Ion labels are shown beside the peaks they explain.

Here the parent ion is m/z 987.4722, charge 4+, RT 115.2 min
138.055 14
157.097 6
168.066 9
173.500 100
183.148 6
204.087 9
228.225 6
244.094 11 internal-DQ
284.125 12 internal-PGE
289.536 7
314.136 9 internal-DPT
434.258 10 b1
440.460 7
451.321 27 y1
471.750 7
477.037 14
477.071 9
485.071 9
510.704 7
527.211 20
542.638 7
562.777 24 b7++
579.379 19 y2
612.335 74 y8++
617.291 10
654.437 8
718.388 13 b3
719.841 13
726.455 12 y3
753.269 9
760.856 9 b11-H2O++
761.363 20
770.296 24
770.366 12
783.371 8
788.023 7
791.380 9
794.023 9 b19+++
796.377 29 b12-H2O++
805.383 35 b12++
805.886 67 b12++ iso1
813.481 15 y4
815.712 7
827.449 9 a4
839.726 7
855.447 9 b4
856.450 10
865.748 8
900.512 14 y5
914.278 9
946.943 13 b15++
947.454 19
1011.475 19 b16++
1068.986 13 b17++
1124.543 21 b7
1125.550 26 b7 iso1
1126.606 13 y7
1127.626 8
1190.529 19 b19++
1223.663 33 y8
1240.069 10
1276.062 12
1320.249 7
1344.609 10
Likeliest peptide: (+304.21)-EFHHGPDPTDTAPGEQ(+0.98)DQDVASSPPESSFQK(+304.21)
Posterior probability: 75%
Other possibilities: (+304.21)-EFHHGPDPTDTAPGEQDQDVASSPPESSFQK(+304.21) at M+1 (prob. 15%); (+304.21)-EFHHGPDPTDTAPGEQDQ(+0.98)DVASSPPESSFQK(+304.21) (prob. 5%)
Source protein: Endoplasmic reticulum resident protein 44 (Erp44, Q9D1Q6); Position in protein: 359-389; Measured neutral mass: 3945.860 Da

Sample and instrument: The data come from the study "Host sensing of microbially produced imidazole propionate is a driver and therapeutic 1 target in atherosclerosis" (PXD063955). Biological source: Mus musculus. The study tests whether the microbial metabolite imidazole propionate (ImP) drives atherosclerosis through the imidazoline-1 receptor in myeloid cells. Mouse bone marrow-derived macrophages and embryonic fibroblasts were treated in vitro with or without ImP (10 µM), with or without the receptor antagonist AGN192403, for 3 h, then analysed by proteomics and phosphoproteomics. Protein cleavage by trypsin. Acquisition details: instrument Orbitrap Fusion, fragmentation HCD.